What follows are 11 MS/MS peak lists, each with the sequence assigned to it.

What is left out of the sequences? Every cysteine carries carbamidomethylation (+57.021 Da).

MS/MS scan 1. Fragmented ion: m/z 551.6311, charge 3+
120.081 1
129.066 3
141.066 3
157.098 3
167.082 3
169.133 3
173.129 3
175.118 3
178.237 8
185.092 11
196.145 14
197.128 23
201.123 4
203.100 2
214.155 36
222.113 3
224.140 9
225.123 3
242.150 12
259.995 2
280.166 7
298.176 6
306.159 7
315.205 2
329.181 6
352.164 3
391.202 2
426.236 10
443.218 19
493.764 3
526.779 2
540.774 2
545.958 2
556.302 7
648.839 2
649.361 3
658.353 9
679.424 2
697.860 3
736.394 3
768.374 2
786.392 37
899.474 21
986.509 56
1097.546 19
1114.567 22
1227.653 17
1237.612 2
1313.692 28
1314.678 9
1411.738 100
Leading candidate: QLPSLQSLETLHMR
Match confidence: 0.99
Chemical formula: C71H121N21O22S
Calculated monoisotopic mass: 1651.8716 Da
Species: Trichoplusia ni
Matched peaks: 175.118 is y1, 306.159 is y2, 443.218 is y3, 222.113 is y3 2+, 556.302 is y4, 329.181 is y5 2+, 786.392 is y6, 899.474 is y7, 986.509 is y8, 1114.567 is y9, 1227.653 is y10, 1314.678 is y11, 1411.738 is y12, 242.150 is b2, 426.236 is b4, 1097.546 is y9-NH3, 648.839 is y11-H2O 2+, 697.860 is y12-NH3 2+, 224.140 is b2-H2O, 225.123 is b2-NH3, 649.361 is b6-H2O, 736.394 is b7-H2O, 214.155 is a2, 545.958 is parent-NH3 3+, 157.098 is internal PS-CO, 167.082 is internal PS-H2O, 173.129 is internal SL-CO, 185.092 is internal PS, 201.123 is internal SL, 280.166 is internal LPS-H2O, 298.176 is internal LPS

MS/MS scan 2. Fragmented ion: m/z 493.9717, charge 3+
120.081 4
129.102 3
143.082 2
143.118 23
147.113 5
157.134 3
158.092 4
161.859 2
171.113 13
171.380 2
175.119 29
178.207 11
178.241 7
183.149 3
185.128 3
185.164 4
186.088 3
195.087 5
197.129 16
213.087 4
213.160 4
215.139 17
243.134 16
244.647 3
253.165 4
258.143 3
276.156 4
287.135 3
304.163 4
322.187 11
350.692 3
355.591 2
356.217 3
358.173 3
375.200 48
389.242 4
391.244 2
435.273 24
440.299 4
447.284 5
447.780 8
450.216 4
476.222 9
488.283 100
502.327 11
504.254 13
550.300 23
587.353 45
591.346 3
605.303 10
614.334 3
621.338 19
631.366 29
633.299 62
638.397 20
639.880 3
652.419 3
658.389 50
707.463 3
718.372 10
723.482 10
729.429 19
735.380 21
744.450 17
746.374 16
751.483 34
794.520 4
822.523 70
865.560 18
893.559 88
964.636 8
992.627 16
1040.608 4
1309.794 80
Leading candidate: AVLRPTLAAVLAER
Match confidence: 0.99
Chemical formula: C66H118N20O18
Calculated monoisotopic mass: 1478.8933 Da
Matched peaks: 175.119 is y1, 304.163 is y2, 375.200 is y3, 488.283 is y4, 244.647 is y4 2+, 587.353 is y5, 658.389 is y6, 729.429 is y7, 1040.608 is y10, 1309.794 is y12, 171.113 is b2, 440.299 is b4, 638.397 is b6, 751.483 is b7, 822.523 is b8, 893.559 is b9, 447.284 is b9 2+, 992.627 is b10, 158.092 is y1-NH3, 287.135 is y2-NH3, 358.173 is y3-NH3, 143.118 is a2, 865.560 is a9, 964.636 is a10, 143.082 is internal AA, 157.134 is internal LA-CO, 185.128 is internal LA, 185.164 is internal VL-CO, 197.129 is internal TL-H2O, 213.160 is internal VL, 215.139 is internal TL

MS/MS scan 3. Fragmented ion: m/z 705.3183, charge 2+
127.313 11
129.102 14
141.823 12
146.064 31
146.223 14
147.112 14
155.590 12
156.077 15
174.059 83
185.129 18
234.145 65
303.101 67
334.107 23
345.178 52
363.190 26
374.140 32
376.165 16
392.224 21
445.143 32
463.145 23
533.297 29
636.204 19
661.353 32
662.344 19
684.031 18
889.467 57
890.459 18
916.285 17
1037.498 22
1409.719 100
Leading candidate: [Acetyl]-MEAM[Oxidation]DIQAVESK
Match confidence: 0.99
Chemical formula: C57H96N14O23S2
Calculated monoisotopic mass: 1408.6214 Da
Matched peaks: 147.112 is y1, 234.145 is y2, 363.190 is y3, 533.297 is y5, 661.353 is y6, 889.467 is y8, 174.059 is b1, 303.101 is b2, 374.140 is b3, 636.204 is b5, 129.102 is y1-H2O, 345.178 is y3-H2O, 146.064 is a1, 334.107 is internal AM[Oxidation]D

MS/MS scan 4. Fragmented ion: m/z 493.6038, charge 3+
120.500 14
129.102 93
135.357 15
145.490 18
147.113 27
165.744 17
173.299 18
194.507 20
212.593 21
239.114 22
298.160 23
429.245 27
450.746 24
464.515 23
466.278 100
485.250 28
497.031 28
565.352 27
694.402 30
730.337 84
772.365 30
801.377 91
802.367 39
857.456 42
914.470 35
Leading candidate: KVTHVLAGEDGGPAK
Match confidence: 0.90
Chemical formula: C64H107N19O21
Calculated monoisotopic mass: 1477.7889 Da
Species: Trichoplusia ni
Matched peaks: 147.113 is y1, 429.245 is y5, 730.337 is y8, 801.377 is y9, 914.470 is y10, 466.278 is b4, 565.352 is b5, 129.102 is y1-H2O, 239.114 is internal TH

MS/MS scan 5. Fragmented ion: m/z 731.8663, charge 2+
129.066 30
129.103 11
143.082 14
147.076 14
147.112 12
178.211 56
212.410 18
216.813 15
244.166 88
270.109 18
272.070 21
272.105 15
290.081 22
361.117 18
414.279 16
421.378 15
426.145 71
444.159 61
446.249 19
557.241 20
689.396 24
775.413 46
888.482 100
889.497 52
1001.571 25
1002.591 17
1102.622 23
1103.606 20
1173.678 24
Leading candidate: ECATLIESIMAPK
Match confidence: 0.99
Chemical formula: C62H107N15O21S2
Calculated monoisotopic mass: 1461.7207 Da
Matched peaks: 147.112 is y1, 244.166 is y2, 446.249 is y4, 775.413 is y7, 888.482 is y8, 1001.571 is y9, 1102.622 is y10, 290.081 is b2, 361.117 is b3, 129.103 is y1-H2O, 272.070 is b2-H2O, 444.159 is b4-H2O, 557.241 is b5-H2O

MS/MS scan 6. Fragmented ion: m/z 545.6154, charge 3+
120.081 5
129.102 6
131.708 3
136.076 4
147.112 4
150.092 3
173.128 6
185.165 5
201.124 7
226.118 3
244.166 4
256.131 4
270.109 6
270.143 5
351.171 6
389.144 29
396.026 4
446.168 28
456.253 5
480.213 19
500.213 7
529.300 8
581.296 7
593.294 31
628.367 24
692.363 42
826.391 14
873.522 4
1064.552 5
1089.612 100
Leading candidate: LSSVSPGDTVVIEGM[Oxidation]K
Match confidence: 0.90
Chemical formula: C69H119N17O26S
Calculated monoisotopic mass: 1633.8233 Da
Species: Trichoplusia ni
Matched peaks: 147.112 is y1, 351.171 is y3, 480.213 is y4, 593.294 is y5, 692.363 is y6, 581.296 is y11 2+, 201.124 is b2, 129.102 is y1-H2O, 529.300 is y5-CH4SO, 628.367 is y6-CH4SO, 270.143 is b3-H2O, 826.391 is b9-H2O, 173.128 is a2, 270.109 is internal PGD

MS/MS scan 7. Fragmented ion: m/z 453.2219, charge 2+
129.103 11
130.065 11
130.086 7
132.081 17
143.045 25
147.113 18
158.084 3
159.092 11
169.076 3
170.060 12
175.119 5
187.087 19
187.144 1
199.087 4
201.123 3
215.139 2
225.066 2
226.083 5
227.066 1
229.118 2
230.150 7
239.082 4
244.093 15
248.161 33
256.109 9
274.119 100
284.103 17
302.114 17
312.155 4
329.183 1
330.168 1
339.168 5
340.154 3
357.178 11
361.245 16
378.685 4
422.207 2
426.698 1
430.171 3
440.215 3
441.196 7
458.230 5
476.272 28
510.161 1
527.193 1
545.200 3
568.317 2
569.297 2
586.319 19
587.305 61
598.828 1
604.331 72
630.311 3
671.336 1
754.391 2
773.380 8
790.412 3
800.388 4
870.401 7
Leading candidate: DWQDITK
Match confidence: 0.99
Chemical formula: C40H60N10O14
Calculated monoisotopic mass: 904.4290 Da
Species: Trichoplusia ni
Matched peaks: 147.113 is y1, 248.161 is y2, 361.245 is y3, 476.272 is y4, 604.331 is y5, 790.412 is y6, 302.114 is b2, 430.171 is b3, 545.200 is b4, 129.103 is y1-H2O, 130.086 is y1-NH3, 230.150 is y2-H2O, 586.319 is y5-H2O, 587.305 is y5-NH3, 773.380 is y6-NH3, 284.103 is b2-H2O, 527.193 is b4-H2O, 274.119 is a2, 187.144 is internal IT-CO, 201.123 is internal DI-CO, 215.139 is internal IT, 229.118 is internal DI, 244.093 is internal QD, 312.155 is internal DIT-H2O, 330.168 is internal DIT, 357.178 is internal QDI, 159.092 is immonium W

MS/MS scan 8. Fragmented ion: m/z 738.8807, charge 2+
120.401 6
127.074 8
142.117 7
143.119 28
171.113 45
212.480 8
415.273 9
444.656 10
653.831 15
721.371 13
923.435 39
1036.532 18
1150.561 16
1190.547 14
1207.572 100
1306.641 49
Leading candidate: AVVGNLEEESSSKK
Match confidence: 0.90
Chemical formula: C61H105N17O25
Calculated monoisotopic mass: 1475.7468 Da
Species: Trichoplusia ni
Matched peaks: 923.435 is y8, 1036.532 is y9, 1150.561 is y10, 1207.572 is y11, 1306.641 is y12, 653.831 is y12 2+, 171.113 is b2, 1190.547 is y11-NH3, 143.119 is a2

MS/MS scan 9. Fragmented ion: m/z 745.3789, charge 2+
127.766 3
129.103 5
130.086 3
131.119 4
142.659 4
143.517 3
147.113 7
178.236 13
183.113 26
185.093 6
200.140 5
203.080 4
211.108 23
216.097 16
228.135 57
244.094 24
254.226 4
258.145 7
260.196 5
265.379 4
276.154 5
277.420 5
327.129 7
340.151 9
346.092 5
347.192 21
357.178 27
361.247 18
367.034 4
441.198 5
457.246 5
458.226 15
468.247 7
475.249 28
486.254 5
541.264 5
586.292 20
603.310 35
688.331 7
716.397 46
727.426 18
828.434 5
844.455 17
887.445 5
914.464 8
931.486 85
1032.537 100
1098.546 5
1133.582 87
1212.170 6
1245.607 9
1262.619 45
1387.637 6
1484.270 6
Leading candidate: LNETTSQLQQAEK
Match confidence: 0.99
Chemical formula: C61H104N18O25
Calculated monoisotopic mass: 1488.7420 Da
Species: Trichoplusia ni
Matched peaks: 147.113 is y1, 276.154 is y2, 347.192 is y3, 475.249 is y4, 603.310 is y5, 716.397 is y6, 844.455 is y7, 931.486 is y8, 1032.537 is y9, 1133.582 is y10, 1262.619 is y11, 228.135 is b2, 357.178 is b3, 458.226 is b4, 887.445 is b8, 129.103 is y1-H2O, 130.086 is y1-NH3, 258.145 is y2-H2O, 457.246 is y4-H2O, 586.292 is y5-NH3, 914.464 is y8-NH3, 1245.607 is y11-NH3, 211.108 is b2-NH3, 340.151 is b3-NH3, 441.198 is b4-NH3, 541.264 is b5-H2O, 200.140 is a2, 216.097 is internal SQ, 244.094 is internal NE

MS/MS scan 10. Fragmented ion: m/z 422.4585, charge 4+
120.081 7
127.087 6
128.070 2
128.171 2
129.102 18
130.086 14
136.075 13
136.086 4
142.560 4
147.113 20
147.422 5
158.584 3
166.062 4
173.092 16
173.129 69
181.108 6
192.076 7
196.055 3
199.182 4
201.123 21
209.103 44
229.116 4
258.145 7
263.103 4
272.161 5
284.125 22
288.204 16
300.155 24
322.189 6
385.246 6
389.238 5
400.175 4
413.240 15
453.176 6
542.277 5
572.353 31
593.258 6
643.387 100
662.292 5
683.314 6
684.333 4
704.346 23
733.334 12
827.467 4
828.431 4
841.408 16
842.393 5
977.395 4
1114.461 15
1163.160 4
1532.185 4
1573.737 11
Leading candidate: LAHFDYVHAEDLEK
Match confidence: 0.90
Chemical formula: C77H111N19O24
Calculated monoisotopic mass: 1685.8049 Da
Matched peaks: 147.113 is y1, 389.238 is y3, 704.346 is y6, 841.408 is y7, 683.314 is y11 2+, 1573.737 is y13, 322.189 is b3, 129.102 is y1-H2O, 130.086 is y1-NH3, 258.145 is y2-H2O, 120.081 is immonium F, 136.075 is immonium Y

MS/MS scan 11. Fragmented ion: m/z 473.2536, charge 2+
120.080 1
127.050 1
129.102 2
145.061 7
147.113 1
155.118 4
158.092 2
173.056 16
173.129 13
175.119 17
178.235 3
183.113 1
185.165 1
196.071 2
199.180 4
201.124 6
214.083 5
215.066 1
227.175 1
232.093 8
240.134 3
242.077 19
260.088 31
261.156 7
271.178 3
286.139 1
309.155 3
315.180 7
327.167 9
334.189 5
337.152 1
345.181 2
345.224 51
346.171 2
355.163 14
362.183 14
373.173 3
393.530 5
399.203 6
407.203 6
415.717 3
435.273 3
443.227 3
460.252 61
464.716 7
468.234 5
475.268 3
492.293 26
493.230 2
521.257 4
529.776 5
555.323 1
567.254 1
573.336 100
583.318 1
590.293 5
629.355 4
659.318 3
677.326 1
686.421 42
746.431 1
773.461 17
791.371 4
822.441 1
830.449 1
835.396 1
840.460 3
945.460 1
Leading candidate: DGSLLDGIR
Match confidence: 0.99
Chemical formula: C39H68N12O15
Calculated monoisotopic mass: 944.4927 Da
Species: Trichoplusia ni
Matched peaks: 175.119 is y1, 345.224 is y3, 460.252 is y4, 573.336 is y5, 686.421 is y6, 173.056 is b2, 260.088 is b3, 373.173 is b4, 158.092 is y1-NH3, 271.178 is y2-NH3, 443.227 is y4-NH3, 555.323 is y5-H2O, 242.077 is b3-H2O, 355.163 is b4-H2O, 145.061 is a2, 232.093 is a3, 173.129 is internal SL-CO, 183.113 is internal SL-H2O, 199.180 is internal LL-CO, 201.124 is internal SL, 227.175 is internal LL, 286.139 is internal LDG

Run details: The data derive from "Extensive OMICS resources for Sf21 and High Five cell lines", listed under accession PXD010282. The study's record names Spodoptera frugiperda and Trichoplusia ni. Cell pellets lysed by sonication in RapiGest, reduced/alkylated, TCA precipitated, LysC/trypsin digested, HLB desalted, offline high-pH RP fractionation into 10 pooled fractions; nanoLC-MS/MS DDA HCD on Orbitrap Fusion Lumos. The proteins had been digested by trypsin. Fragment m/z values are singly charged equivalents where a charge could be assigned, and as recorded otherwise.